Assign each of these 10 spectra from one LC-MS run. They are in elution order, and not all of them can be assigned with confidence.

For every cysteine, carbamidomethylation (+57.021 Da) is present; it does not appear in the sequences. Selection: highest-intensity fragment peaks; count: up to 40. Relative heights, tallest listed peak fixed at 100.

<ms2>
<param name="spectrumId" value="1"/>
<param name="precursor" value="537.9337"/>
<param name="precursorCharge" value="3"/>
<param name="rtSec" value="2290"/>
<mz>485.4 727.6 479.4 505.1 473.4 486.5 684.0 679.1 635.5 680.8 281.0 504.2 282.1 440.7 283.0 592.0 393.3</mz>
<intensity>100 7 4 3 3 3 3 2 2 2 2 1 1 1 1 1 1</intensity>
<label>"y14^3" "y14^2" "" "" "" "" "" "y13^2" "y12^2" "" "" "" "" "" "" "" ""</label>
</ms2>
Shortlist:
  SAPSSTKPAPDAKEPE - highly likely

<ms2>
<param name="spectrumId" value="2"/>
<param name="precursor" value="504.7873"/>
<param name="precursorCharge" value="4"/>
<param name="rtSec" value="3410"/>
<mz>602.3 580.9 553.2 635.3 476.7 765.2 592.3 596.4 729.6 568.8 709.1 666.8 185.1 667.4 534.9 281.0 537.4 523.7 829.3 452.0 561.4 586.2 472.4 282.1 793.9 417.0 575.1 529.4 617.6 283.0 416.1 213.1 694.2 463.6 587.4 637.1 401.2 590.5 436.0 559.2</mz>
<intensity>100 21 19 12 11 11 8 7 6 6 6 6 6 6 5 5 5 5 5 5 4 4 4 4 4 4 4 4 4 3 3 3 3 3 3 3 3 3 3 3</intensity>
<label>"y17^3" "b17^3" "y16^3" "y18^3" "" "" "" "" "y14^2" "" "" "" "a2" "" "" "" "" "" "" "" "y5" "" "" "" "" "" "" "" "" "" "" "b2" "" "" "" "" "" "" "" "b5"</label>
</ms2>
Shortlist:
  LVM[+15.9949]AQANVSRAKAVTALKE - almost certain

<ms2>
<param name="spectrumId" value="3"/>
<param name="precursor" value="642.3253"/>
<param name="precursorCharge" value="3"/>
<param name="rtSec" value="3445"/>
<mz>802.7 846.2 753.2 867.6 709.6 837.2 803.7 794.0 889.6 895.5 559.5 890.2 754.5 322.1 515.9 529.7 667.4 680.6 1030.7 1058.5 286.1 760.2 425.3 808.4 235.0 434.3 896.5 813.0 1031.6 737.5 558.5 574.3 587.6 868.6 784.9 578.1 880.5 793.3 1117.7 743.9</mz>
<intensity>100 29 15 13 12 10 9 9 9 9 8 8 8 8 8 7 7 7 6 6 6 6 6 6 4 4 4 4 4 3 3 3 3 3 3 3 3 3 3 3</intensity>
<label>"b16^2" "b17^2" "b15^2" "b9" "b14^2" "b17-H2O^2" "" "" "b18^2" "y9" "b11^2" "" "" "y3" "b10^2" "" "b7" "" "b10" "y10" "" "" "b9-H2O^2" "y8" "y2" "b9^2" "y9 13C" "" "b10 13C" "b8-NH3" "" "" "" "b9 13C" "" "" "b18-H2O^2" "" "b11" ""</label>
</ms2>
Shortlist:
  AAARPTVSIYSKDGSVSSE - almost certain

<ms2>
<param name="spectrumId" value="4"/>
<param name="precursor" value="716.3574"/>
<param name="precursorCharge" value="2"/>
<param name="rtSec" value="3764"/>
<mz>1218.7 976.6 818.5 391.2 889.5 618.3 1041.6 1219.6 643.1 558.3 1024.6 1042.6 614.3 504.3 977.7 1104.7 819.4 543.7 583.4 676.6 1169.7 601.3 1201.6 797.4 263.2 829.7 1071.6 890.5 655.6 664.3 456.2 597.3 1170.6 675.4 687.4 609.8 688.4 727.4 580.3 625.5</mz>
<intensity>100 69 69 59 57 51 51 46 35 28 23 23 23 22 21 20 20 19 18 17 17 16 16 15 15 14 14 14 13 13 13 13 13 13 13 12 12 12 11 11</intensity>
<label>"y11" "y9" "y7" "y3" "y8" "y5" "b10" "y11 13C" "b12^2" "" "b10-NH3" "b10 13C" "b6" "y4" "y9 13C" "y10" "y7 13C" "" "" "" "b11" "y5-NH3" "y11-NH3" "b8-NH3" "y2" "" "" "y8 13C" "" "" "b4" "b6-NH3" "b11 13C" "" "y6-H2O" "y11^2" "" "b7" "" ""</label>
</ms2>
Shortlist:
  NVNQSALSNLKDE - almost certain

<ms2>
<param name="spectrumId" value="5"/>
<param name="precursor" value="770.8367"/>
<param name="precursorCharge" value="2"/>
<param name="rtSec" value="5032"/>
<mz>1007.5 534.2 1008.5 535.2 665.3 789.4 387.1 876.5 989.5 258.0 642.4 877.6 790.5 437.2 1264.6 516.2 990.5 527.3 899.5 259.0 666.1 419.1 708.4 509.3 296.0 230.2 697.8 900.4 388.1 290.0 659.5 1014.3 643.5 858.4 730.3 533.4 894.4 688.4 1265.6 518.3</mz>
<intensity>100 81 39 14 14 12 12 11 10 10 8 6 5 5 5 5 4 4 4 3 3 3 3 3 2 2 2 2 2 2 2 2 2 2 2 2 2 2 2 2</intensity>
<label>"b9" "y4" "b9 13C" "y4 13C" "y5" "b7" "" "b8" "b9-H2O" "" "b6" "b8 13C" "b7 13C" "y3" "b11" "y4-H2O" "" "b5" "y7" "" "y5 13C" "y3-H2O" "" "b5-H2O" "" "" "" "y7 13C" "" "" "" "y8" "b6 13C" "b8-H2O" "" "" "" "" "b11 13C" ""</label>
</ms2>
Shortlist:
  IGEKVDFSMPCEE - almost certain

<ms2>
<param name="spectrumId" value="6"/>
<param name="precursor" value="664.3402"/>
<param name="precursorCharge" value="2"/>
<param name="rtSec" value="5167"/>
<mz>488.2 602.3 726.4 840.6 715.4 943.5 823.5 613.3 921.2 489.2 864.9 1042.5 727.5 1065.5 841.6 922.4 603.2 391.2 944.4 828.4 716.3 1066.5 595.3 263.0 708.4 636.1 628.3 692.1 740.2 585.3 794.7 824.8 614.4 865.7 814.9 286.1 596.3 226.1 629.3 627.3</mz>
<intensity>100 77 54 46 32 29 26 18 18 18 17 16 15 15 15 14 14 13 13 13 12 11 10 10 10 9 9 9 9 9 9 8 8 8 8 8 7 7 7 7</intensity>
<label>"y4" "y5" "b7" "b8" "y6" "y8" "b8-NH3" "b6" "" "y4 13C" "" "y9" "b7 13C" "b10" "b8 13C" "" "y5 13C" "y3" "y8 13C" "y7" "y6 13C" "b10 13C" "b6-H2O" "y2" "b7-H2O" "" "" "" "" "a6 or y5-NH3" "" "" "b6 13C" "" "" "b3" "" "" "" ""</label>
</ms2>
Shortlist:
  GEVVDLLNPKDE - almost certain

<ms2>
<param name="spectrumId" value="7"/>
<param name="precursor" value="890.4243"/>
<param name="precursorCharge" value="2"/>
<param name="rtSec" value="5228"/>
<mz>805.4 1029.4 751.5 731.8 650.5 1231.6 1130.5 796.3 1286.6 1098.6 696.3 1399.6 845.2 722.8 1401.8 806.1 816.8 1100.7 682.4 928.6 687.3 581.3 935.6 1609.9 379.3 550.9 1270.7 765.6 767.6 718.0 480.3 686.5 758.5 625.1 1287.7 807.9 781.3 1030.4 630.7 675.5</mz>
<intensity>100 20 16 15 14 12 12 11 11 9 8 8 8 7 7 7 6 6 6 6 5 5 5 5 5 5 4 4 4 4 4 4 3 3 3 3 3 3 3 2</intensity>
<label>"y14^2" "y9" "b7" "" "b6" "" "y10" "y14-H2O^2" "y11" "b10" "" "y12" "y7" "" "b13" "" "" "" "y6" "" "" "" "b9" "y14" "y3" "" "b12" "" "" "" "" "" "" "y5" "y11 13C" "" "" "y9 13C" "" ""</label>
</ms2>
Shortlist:
  AVPIIRTPSYGDMCAE - almost certain

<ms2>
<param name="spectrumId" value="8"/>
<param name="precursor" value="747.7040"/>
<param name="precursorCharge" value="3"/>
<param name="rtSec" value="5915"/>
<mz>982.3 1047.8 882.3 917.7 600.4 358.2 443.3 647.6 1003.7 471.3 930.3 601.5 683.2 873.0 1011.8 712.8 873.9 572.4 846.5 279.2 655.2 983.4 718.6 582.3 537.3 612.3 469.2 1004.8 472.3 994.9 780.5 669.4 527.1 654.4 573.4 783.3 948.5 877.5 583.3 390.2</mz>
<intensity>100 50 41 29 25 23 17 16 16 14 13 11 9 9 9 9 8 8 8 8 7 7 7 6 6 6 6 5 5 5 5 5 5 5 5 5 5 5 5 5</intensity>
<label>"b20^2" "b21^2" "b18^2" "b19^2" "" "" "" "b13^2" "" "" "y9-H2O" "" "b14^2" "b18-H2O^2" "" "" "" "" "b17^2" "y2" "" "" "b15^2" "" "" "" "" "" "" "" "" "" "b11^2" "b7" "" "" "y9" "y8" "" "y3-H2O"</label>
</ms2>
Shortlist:
  LAAQQAAAQQAQLAAQQAAEME - about even

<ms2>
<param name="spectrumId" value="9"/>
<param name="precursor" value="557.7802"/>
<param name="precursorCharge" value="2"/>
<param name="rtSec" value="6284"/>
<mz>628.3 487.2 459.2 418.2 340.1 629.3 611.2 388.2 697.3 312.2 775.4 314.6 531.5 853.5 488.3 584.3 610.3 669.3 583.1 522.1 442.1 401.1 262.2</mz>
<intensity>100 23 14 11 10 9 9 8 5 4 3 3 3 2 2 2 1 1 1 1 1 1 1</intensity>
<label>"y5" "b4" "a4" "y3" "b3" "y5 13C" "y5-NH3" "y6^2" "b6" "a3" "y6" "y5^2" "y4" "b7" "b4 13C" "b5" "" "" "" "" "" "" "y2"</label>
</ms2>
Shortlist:
  [-17.0265]-QDIFPIRNE - almost certain

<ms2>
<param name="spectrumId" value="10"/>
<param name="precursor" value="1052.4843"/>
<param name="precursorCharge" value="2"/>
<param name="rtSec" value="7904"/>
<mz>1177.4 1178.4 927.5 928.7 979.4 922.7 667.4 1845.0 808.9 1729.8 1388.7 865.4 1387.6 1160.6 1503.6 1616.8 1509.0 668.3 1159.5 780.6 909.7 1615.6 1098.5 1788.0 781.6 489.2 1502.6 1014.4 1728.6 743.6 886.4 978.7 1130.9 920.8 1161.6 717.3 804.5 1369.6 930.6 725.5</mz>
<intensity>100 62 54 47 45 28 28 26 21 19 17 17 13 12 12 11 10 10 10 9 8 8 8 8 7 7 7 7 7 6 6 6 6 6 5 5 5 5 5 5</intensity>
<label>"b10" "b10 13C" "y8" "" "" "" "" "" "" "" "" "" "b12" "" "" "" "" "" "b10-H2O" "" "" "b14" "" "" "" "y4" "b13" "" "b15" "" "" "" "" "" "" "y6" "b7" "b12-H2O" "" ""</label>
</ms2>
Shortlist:
  AFVQEDNDEEPLDLLDIE - highly likely

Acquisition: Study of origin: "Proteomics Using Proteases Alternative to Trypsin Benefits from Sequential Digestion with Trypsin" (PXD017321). Biological source: Schizosaccharomyces pombe OY26. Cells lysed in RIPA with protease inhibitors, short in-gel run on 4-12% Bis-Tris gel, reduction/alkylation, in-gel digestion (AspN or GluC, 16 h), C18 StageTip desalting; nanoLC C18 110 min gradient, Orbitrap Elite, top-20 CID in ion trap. Experimental condition: strain: oy26; material: whole cell lysate; extract: in-gel digest with GluC. Proteins were subjected to digestion with Glu-C. Instrument used: LTQ Orbitrap Elite. Fragmentation used: CID. Fragment m/z values are accurate only to about 0.5.